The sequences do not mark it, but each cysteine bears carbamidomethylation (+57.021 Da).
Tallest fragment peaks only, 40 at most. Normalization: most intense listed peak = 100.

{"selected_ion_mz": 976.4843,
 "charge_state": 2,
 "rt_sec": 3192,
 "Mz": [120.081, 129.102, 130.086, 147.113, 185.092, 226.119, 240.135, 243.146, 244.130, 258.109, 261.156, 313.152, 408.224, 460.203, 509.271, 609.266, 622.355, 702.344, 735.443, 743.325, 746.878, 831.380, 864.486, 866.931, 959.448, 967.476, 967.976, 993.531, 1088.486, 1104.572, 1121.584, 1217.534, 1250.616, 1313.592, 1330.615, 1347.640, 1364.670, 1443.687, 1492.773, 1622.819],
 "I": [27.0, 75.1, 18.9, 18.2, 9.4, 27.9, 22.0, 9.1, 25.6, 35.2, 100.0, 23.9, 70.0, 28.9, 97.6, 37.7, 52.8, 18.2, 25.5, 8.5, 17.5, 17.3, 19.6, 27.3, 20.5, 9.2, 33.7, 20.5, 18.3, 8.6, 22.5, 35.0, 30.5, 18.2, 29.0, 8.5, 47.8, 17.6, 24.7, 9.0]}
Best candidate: TTQEKNEQEEILTFNK
Chance of being right: 0.99
Other contenders: none close
PTMs: none; Error: +0.3 ppm; Share of listed intensity explained: 94%; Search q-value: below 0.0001; Neutral mass: 1950.954 Da; Residues the ladder does not order: T1-E4
Marked peaks: 120.081 [Imm-F] | 129.102 [y1-18] | 130.086 [y1-17] | 147.113 [y1] | 185.092 [b2-18] | 243.146 [y2-18] | 244.130 [y2-17] | 258.109 [internal-QE] | 261.156 [y2] | 313.152 [b3-18] | 408.224 [y3] | 460.203 [b4] | 509.271 [y4] | 609.266 [b10(2+)] | 622.355 [y5] | 702.344 [b6] | 735.443 [y6] | 746.878 [y12(2+)] | 831.380 [b7] | 864.486 [y7] | 866.931 [y14-17(2+)] | 959.448 [b8] | 967.476 [precursor-18(2+)] | 967.976 [precursor-17(2+)] | 993.531 [y8] | 1088.486 [b9] | 1104.572 [y9-17] | 1121.584 [y9] | 1217.534 [b10] | 1250.616 [y10] | 1313.592 [b11-17] | 1330.615 [b11] | 1347.640 [y11-17] | 1364.670 [y11] | 1443.687 [b12] | 1492.773 [y12]

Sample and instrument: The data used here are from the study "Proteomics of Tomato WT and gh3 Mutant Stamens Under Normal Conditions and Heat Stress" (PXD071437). Source species: Solanum lycopersicum. Experimental condition: strain: Micro-Tom; material: stamens from 10 mm floral buds. Digested with trypsin. The instrument in this experiment was Q Exactive.